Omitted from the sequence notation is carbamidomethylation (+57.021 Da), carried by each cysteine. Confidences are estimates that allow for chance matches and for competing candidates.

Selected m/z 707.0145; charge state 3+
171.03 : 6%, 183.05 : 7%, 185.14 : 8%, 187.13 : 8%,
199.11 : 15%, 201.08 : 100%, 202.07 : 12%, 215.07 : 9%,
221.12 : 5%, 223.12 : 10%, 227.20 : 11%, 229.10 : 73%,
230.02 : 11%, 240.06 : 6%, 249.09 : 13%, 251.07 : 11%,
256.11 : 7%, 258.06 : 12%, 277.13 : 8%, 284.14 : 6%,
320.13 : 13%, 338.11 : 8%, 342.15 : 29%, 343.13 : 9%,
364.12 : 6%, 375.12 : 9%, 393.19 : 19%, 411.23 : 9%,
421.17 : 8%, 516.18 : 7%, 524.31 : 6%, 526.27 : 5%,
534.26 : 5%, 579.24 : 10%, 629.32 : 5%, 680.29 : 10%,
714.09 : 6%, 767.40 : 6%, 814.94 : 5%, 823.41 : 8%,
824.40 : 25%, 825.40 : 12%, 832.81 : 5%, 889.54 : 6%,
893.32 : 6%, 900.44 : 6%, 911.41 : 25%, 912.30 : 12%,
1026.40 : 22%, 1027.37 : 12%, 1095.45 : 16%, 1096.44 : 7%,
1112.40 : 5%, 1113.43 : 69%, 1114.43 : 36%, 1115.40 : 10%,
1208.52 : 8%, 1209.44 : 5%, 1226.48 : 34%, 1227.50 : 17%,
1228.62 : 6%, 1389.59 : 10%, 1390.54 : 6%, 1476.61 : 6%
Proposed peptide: DLLLTSSYLSDSGSTGEHTK[+8.0142]
Confidence: very high
Modified residues: a heavy SILAC label on K20
Molecular formula: C83[13C]6H143N21[15N]2O36
Theoretical neutral mass: 2118.0208 Da
Mass error: +0.4 ppm
Bond coverage: 15 of 19
Protein: Amino acid transporter heavy chain SLC3A2 (SLC3A2, P08195)
Position in protein: 397-416
Precursor neutral mass: 2118.022 Da
Order not fixed by the main ion series: D1-L2, T5-S6, G16-E17, T19-K20
Ion assignments: y2 256.11, y3 393.19, y5 579.24, y6 680.29, y7 767.40, y8 824.40, y9 911.41, y10 1026.40, y11 1113.43, y12 1226.48, y13 1389.59, y14 1476.61, y16++ 832.81, y17++ 889.54, b2 229.10, b3 342.15, b11 1208.52, y11-H2O 1095.45, a2 201.08, y3-H2O or y7-H2O++ 375.12, y8 isotope 825.40, y9 isotope 912.30, y10 isotope 1027.37, y11 isotope 1114.43, b11 isotope 1209.44, y12 isotope 1227.50, y13 isotope 1390.54

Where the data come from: The sample derives from Homo sapiens. Run on Orbitrap Fusion. Fragment m/z values are accurate only to about 0.5.